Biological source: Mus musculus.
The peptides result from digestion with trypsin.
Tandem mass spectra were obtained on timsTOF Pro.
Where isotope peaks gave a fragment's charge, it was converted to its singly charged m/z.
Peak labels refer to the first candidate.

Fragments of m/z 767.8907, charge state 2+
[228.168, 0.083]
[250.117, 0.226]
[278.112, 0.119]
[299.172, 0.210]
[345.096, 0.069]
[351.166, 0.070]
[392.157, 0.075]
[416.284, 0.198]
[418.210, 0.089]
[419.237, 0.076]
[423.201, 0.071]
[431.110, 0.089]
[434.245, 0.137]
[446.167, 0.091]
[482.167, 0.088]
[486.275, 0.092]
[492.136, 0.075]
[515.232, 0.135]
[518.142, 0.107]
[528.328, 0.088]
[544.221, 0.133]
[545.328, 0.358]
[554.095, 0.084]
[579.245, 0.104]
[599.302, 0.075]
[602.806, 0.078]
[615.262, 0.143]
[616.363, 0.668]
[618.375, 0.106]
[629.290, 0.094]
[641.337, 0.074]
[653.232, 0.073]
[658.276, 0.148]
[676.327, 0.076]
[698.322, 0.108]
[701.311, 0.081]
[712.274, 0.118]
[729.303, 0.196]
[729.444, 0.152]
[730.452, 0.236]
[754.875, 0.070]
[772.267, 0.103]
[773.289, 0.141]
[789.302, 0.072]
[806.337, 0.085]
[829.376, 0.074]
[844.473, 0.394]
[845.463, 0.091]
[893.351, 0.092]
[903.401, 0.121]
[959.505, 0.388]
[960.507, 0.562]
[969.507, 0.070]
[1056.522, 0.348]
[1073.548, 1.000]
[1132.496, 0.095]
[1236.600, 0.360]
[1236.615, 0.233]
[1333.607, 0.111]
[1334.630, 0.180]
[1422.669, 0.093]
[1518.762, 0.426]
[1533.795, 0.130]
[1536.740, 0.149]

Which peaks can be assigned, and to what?
mz,ion
416.284,y4
545.328,y5 +E
616.363,y6 +A
729.444,y7 +L
844.473,y8 +D
959.505,y9 +D
1073.548,y10 +N
1236.615,y11 +Y
299.172,b3 +LAN
806.337,b7
1056.522,y10-17
1333.607,y12-17
789.302,b7-17
392.157,int. NYN

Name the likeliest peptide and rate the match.
LANYNDDLAEAVVK [0.99]

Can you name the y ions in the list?
y4, y5, y6, y7, y8, y9, y10 and y11.

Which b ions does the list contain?
b3 and b7.

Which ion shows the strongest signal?
The ion at m/z 1073.548 is y10, corresponding to the last 10 residues (NDDLAEAVVK), charge 1+.